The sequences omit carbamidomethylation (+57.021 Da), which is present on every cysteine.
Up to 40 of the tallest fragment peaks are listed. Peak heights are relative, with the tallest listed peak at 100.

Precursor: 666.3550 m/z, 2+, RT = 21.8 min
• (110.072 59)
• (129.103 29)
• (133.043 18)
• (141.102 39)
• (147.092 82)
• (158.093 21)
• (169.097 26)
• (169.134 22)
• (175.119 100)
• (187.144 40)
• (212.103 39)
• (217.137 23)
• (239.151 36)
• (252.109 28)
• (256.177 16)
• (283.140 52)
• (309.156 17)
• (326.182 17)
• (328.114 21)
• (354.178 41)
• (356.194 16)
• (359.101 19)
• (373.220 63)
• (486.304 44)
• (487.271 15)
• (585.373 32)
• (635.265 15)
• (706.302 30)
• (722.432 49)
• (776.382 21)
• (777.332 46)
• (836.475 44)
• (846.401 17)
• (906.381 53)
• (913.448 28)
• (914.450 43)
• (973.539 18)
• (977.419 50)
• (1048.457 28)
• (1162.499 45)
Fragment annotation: 175.119: y(1) +R, 373.220: y(3) +PT, 486.304: y(4) +L, 585.373: y(5) +V, 722.432: y(6) +H, 836.475: y(7) +N, 973.539: y(8) +H, 487.271: y(8) 2+, 846.401: b(7), 158.093: y(1)-NH3, 356.194: y(3)-NH3, 217.137: a(2), 110.072: imm H
Putative peptide: IMNHNHVLPTR
Probability correct: 0.99
PTMs: none; Formula: C57H94N20O15S; Monoisotopic mass: 1330.6928 Da; Precursor mass error: +2.0 ppm; Bonds covered: 7 of 10; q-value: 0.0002; Observed mass: 1330.695 Da; Stretches of unproven order: I1-N3, P9-T10

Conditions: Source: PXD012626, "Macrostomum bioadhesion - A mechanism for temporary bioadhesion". The sample originates from Macrostomum lignano. Experimental condition: strain: DV1; material: tail tissue; extract: deglycosylated. Protein cleavage by trypsin. Note that the data were acquired on Q Exactive with HCD fragmentation.